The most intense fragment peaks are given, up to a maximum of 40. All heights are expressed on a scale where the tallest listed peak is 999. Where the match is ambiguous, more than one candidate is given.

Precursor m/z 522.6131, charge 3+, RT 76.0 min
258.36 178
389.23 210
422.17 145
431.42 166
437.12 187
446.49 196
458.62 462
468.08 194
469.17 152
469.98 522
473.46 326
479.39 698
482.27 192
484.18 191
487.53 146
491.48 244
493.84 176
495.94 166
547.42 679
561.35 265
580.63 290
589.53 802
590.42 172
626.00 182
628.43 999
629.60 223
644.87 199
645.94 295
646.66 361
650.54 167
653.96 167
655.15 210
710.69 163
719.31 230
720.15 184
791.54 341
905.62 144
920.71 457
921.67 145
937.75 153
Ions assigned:
389.23,y3 +LEK
646.66,y5 +KE
469.98,y7++ +YE
655.15,y10++ +IQE
437.12,y10+++
628.43,b5
791.54,b6 +Y
920.71,b7 +E
589.53,b9++ +KE
710.69,b11++ +LE
482.27,b4-NH3
580.63,b9-H2O++
258.36,b2 or y2-H2O
645.94,b10++ or y10-H2O++
629.60,b5 13C
921.67,b7 13C
Best match: TRIQEYEKELEK [99%]
PTMs: none; Chemical formula: C68H112N18O24; Calculated monoisotopic mass: 1564.8097 Da; Bond coverage: 6 of 11; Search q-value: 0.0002; Protein: ATP synthase peripheral stalk subunit d, mitochondrial (ATP5PD, P13620); Residues: 110-121; Species: Bos taurus; Observed mass: 1564.817 Da; Order taken from the database: T1-R2, I3-E5, K8-E9, L10-E11

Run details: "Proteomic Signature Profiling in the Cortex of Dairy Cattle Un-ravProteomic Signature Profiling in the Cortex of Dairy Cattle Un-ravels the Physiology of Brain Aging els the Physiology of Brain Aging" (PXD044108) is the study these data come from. The sample derives from Bos taurus. Sample details: material: brain cortex; health: healthy; treatment: adult (7-12 years). Protease for the digest: trypsin. The instrument was LTQ Orbitrap, and the fragmentation method was CID. The fragment scans are low resolution (about ±0.5 m/z).